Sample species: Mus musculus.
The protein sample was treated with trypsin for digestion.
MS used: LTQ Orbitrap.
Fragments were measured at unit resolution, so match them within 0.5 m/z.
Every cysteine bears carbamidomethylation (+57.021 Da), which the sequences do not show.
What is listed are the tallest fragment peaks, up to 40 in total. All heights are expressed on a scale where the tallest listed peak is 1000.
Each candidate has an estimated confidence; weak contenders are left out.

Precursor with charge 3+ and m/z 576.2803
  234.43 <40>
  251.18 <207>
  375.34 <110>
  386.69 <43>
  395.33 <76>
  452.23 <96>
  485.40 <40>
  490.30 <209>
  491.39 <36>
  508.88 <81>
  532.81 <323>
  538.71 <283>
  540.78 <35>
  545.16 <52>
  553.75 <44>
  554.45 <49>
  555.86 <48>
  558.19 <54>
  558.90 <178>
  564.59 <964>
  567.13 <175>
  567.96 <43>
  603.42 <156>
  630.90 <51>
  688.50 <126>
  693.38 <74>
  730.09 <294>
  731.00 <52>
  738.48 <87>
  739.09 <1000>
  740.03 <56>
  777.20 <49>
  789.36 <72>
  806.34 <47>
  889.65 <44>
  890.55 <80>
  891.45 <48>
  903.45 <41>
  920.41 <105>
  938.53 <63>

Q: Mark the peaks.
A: 375.34 y3 | 490.30 y4 | 603.42 y5 | 789.36 y6 | 395.33 y6++ | 903.45 y7 | 452.23 y7++ | 508.88 y8++ | 630.90 y10++ | 688.50 y11++ | 739.09 y12++ | 538.71 y13+++ | 251.18 b2 | 938.53 b8 | 564.59 y9-H2O++ | 730.09 y12-H2O++ | 532.81 y13-H2O+++ | 693.38 b6-H2O | 920.41 b8-H2O | 491.39 y4 isotope

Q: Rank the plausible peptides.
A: LHTDDELNWLDHGR(+6)
Probability correct: 99%